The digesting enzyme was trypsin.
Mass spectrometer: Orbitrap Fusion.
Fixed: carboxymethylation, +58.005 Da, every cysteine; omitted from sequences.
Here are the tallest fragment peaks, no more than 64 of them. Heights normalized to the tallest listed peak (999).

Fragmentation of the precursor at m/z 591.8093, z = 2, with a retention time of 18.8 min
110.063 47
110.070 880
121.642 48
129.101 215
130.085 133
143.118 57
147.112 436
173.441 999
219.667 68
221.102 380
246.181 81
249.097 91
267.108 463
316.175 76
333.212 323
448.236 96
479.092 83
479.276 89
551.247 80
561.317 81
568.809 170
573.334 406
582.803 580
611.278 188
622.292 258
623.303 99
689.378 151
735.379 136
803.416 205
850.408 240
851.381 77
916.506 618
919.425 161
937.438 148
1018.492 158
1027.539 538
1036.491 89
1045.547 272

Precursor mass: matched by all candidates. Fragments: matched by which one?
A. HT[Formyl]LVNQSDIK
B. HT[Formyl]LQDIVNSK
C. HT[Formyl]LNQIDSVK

C
A count of matched b and y ions gives 6 for A, 6 for B and 15 for C.

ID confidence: 90%
Explained peaks: y(1) at 147.11, y(2) at 246.18, y(3) at 333.21, y(4) at 448.24, y(5) at 561.32, y(6) at 689.38, y(7) at 803.42, y(8) at 916.51, y(9) at 1045.55, b(2) at 267.11, b(5) at 622.29, b(6) at 735.38, b(7) at 850.41, b(8) at 937.44, b(9) at 1036.49, y(1)-H2O at 129.10, y(1)-NH3 at 130.09, y(9)-H2O at 1027.54, b(2)-H2O at 249.10, b(8)-H2O at 919.43, b(9)-H2O at 1018.49, precursor-H2O++ at 582.80, immonium H at 110.07